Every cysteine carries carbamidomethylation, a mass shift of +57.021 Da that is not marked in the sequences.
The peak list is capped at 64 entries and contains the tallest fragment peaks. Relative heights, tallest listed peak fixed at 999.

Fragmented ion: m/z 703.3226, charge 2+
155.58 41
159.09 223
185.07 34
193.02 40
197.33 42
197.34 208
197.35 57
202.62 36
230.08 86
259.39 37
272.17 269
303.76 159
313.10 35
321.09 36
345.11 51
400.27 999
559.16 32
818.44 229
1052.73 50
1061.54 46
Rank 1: DNDGWTTTDPRK
Probability: 0.90
Other possibilities: -
PTMs: none; Molecular formula: C58H88N18O23; Calculated monoisotopic mass: 1404.6270 Da; Error: +2.6 ppm; Intensity explained: 60%; Bond coverage: 4 of 11; Source protein: Fibrinogen beta chain (FGB, F6PH38); Protein positions: 415-426; Organism: Equus caballus
Peak identities: [(159.09, "immonium W"), (230.08, "b2"), (345.11, "b3"), (400.27, "y3"), (818.44, "y7"), (1061.54, "y9")]

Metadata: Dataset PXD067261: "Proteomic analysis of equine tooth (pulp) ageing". Organism: Equus caballus. Conditions of this sample: material: dental pulp of cheek tooth; extract: guanidine hydrochloride extract. Protein cleavage by trypsin. What were the spectra measured on? Q Exactive HF.